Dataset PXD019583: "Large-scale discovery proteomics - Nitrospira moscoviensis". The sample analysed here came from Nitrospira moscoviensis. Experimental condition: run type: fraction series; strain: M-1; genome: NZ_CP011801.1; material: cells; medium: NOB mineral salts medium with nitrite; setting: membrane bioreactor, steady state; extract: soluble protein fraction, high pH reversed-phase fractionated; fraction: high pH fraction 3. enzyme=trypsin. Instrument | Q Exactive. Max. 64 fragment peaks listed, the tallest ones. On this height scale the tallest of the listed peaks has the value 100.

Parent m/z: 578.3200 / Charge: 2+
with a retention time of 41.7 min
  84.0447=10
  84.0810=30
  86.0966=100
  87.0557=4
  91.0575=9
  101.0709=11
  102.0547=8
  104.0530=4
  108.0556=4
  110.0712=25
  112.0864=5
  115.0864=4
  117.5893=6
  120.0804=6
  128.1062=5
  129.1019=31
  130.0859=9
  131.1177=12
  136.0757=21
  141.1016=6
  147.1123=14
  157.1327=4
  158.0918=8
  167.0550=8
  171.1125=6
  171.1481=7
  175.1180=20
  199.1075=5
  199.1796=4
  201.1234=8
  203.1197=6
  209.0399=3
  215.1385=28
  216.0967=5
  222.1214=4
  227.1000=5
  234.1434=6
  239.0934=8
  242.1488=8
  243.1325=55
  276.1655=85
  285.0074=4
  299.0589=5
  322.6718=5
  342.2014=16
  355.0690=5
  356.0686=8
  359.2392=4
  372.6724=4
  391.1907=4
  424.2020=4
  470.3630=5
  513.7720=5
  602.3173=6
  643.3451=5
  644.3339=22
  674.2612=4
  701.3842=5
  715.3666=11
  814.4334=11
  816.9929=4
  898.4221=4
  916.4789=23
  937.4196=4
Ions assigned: {"y1 +R": 175.1180, "y2 +T": 276.1655, "y3 +N[Deamidated]": 391.1907, "y6 +PGV": 644.3339, "y6 2+": 322.6718, "y7 +A": 715.3666, "y8 +V": 814.4334, "b2 +IE": 243.1325, "b3 +V": 342.2014, "y1-NH3": 158.0918, "a2": 215.1385, "internal VA": 171.1125, "immonium E-H2O": 84.0447, "immonium L/I": 86.0966, "immonium E": 102.0547, "immonium R-NH3": 112.0864}
Peptide: IEVVAPGVN[Deamidated]TR (confidence 99%)
Calculated mass: 1154.6295 Da | Precursor mass error: -3.5 ppm | Share of listed intensity explained: 51% | Cleavages seen: 7 of 10 | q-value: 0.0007 | From protein: ATP synthase subunit alpha (atpA, A0A0K2G725) | Residues: 129-139 | Residues whose order the peaks leave open: I1-E2, P6-V8